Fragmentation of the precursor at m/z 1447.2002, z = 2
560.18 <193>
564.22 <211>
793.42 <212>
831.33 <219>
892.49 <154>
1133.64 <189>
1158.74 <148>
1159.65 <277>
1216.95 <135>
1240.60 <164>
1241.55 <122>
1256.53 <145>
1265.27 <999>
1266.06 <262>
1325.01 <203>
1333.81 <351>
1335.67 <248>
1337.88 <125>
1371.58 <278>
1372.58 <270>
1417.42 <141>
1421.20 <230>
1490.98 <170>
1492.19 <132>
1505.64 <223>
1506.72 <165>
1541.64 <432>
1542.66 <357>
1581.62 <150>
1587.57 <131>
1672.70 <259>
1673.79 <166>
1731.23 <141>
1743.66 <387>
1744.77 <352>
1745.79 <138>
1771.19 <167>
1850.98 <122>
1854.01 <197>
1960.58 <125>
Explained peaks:
ion	m/z
y4+	564.22
y6+	793.42
y7+	892.49
y10+	1240.60
y11+	1371.58
y13+	1541.64
y14+	1672.70
y15+	1743.66
y23++	1265.27
y24++	1333.81
b5-NH3+	560.18
b8-NH3+	831.33
b15-NH3+	1505.64
y10+ 13C	1241.55
y11+ 13C	1372.58
b15-NH3+ 13C	1506.72
y13+ 13C	1542.66
y14+ 13C	1673.79
y15+ 13C	1744.77
Candidates, best first:
1) QVHPDTGISSKAMGIMNSFVNDIFER: strong, 90%
Calculated mass: 2892.3898 Da; Precursor mass error: -1.4 ppm; Stretches of unproven order: Q1-V2, P4-K11, G14-I15, N17-F19, N21-D22, I23-R26

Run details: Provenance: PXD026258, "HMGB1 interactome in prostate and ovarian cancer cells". The sample analysed here came from Homo sapiens. Sample conditions: material: cancer cells. Cleaved with trypsin. Instrument: LTQ Orbitrap Velos, CID. Low-resolution MS/MS; allow 0.5 m/z on fragment masses.